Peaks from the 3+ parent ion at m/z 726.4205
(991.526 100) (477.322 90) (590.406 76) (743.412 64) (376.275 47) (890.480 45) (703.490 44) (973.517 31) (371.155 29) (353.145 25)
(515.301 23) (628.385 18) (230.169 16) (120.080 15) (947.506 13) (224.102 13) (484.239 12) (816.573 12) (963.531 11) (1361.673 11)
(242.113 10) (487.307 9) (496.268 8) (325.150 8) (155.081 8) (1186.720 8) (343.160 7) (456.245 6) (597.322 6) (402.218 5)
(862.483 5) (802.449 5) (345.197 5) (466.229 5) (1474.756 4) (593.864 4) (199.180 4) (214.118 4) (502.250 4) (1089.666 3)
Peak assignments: 120.080 imm. F | 155.081 internal PG | 224.102 internal PGS-H2O | 230.169 tag ion | 242.113 internal PGS | 343.160 internal TPGS | 345.197 b1+ | 371.155 internal PGSE | 376.275 y1+ | 402.218 b2+ | 477.322 y2+ | 484.239 internal PGSEL | 487.307 a3+ | 515.301 b3+ | 590.406 y3+ | 593.864 y9++ | 597.322 internal PGSELL | 628.385 b4+ | 703.490 y4+ | 743.412 b5+ | 816.573 y5+ | 862.483 a6+ | 890.480 b6+ | 963.531 a7+ | 973.517 b7-H2O+ | 991.526 b7+ | 1089.666 y8+ | 1186.720 y9+ | 1361.673 b11+ | 1474.756 b12+
Ranked matches:
1) [TMT6plex]-DGIIDFTPGSELLITK[TMT6plex] (99%)
Modifications: a TMT 6/10/11-plex tag on the N-terminus and a TMT 6/10/11-plex tag on K16; Molecular formula: C94[13C]8H167N19[15N]2O30; Calculated mass: 2176.2397 Da; Share of listed intensity explained: 90%; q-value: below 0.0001; Protein's organism: Felis catus; Precursor neutral mass: 2176.240 Da; Residues whose order the peaks leave open: G9-E11

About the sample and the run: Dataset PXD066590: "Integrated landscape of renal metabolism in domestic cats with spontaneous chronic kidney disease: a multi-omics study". The sample originates from Felis catus. Sample conditions: material: kidney cortex. The peptides result from digestion with trypsin. The mass spectrometer used for acquisition was Orbitrap Fusion Lumos.